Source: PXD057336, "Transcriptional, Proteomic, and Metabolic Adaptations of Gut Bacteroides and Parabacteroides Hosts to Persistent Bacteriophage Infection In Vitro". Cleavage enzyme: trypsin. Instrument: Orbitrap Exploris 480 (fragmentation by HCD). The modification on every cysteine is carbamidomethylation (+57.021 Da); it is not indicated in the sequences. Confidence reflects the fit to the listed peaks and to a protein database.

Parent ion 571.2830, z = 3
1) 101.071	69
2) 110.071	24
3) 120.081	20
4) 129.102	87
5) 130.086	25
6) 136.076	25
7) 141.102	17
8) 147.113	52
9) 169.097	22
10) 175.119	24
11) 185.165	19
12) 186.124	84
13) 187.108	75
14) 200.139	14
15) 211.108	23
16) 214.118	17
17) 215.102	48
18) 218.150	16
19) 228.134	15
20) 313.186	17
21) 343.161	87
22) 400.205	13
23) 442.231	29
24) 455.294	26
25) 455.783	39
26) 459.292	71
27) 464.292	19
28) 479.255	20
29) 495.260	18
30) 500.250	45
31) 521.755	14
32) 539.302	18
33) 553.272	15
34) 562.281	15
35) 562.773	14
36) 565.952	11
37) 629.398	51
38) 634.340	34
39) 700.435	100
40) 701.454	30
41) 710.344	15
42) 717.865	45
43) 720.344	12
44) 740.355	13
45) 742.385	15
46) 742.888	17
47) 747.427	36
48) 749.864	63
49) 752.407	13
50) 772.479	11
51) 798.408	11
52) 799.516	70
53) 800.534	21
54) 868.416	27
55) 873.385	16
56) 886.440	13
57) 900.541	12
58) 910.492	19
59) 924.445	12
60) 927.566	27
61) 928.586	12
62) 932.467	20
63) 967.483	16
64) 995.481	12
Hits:
1. NVPADSRTETYIAM(+15.99)K - probable
Mods: oxidation on M14 | Theoretical neutral mass: 1710.8247 Da | Error: +1.5 ppm | Explained intensity: 22% | Bonds covered: 3 of 14 | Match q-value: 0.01 | Neutral mass: 1710.827 Da | Order not shown by the fragments: N1-V2, P3-E9, T10-M14
Marked peaks: 129.102 is y(1)-H2O; 186.124 is a(2); 749.864 is y(13)(2+); 147.113 is y(1); 717.865 is y(13)-CH4SO(2+); 130.086 is y(1)-NH3; 136.076 is imm. Y; 214.118 is b(2); 742.385 is y(6)